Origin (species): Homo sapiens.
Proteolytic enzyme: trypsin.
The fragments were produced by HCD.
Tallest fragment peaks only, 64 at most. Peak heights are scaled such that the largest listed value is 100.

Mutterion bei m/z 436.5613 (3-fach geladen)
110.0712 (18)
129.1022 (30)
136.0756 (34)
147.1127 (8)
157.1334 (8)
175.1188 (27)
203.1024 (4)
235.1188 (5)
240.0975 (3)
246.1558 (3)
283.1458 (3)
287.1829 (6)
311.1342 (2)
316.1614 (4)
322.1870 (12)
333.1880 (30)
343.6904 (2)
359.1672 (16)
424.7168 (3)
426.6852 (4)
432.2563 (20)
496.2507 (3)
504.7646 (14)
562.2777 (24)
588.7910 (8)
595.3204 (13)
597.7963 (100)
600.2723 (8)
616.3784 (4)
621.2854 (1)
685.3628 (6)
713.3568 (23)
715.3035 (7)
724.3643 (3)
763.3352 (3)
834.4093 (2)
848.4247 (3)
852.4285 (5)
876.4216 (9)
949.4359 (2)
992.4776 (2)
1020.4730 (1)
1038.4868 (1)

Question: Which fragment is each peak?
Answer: 175.1188 is y1 +R; 246.1558 is y2 +A; 333.1880 is y3 +S; 432.2563 is y4 +V; 595.3204 is y5 +Y; 724.3643 is y6 +E; 852.4285 is y8 +GA; 504.7646 is y9^2+ +R; 562.2777 is y10^2+ +D; 597.7963 is y11^2+ +A; 713.3568 is b7; 876.4216 is b8 +Y; 316.1614 is y3-NH3; 834.4093 is y8-H2O; 588.7910 is y11-H2O^2+; 496.2507 is b5-NH3; 157.1334 is a2; 685.3628 is a7; 848.4247 is a8; 136.0756 is imm. Y

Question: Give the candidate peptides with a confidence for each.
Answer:
1. IADRGAEYVSAR [99%]

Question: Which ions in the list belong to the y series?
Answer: y1, y2, y3, y4, y5, y6, y8, y9, y10 and y11.

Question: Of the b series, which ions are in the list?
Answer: b7 and b8.